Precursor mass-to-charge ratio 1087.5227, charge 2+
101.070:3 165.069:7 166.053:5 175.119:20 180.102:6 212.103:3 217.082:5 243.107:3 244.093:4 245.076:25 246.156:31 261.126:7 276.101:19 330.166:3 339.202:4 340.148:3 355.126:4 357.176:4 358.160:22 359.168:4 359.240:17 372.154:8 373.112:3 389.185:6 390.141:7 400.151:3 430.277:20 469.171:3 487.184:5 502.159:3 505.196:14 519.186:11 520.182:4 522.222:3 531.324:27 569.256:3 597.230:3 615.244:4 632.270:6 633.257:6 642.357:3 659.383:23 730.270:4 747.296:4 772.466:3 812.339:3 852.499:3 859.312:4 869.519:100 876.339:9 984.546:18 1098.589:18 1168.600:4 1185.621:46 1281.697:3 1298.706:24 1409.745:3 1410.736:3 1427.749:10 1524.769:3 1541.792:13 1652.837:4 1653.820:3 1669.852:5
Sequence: DEIM[Oxidation]QNELSNDPIQTAIAR
Conf.: secure
Mods: oxidation on M4
Formula: C89H148N26O35S
Mass error: -0.6 ppm
Share of listed intensity explained: 89%
Observed mass: 2173.031 Da
Order not shown by the fragments: D1-E2
Peak labels: 101.070 imm(Q), 175.119 y1, 217.082 a2, 243.107 int. QN, 244.093 int. NE, 245.076 b2, 246.156 y2, 261.126 int. IM[Oxidation], 276.101 int. M[Oxidation]Q, 330.166 a3, 339.202 int. PIQ, 340.148 b3-H2O, 357.176 int. NEL, 358.160 b3, 359.240 y3, 372.154 int. QNE, 389.185 int. IM[Oxidation]Q, 390.141 int. M[Oxidation]QN, 430.277 y4, 487.184 b4-H2O, 505.196 b4, 519.186 int. M[Oxidation]QNE, 531.324 y5, 569.256 b5-CH4SO, 615.244 b5-H2O, 633.257 b5, 642.357 y6-NH3, 659.383 y6, 730.270 b6-NH3, 747.296 b6, 772.466 y7, 812.339 b7-CH4SO, 852.499 y8-NH3, 859.312 b7-NH3, 869.519 y8, 876.339 b7, 984.546 y9, 1098.589 y10, 1168.600 y11-NH3, 1185.621 y11, 1298.706 y12, 1409.745 y13-H2O, 1427.749 y13, 1524.769 y14-NH3, 1541.792 y14, 1669.852 y15

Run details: Species of origin: Drosophila melanogaster. Protein digestion was performed with trypsin. How were the spectra acquired? On Q Exactive, using HCD.